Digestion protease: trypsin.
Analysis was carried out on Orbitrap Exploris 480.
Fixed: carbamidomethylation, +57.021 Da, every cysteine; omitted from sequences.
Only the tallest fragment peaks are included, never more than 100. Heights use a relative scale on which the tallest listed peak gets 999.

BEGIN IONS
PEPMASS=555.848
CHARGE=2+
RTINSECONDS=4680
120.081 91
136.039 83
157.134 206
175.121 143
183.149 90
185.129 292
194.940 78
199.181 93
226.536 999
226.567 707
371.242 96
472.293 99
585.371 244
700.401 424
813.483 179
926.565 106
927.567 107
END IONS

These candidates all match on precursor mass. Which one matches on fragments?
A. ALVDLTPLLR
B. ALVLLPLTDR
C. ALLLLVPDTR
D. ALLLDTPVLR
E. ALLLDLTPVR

ALLLDLTPVR, option E. Per candidate, the matched b and y ions number 3 for A, 3 for B, 5 for C, 6 for D and 8 for E.

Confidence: 99%
Annotated peaks:
m/z 175.12: y1
m/z 371.24: y3
m/z 472.29: y4
m/z 585.37: y5
m/z 700.40: y6
m/z 813.48: y7
m/z 926.57: y8
m/z 185.13: b2
m/z 157.13: a2
m/z 927.57: y8 M+1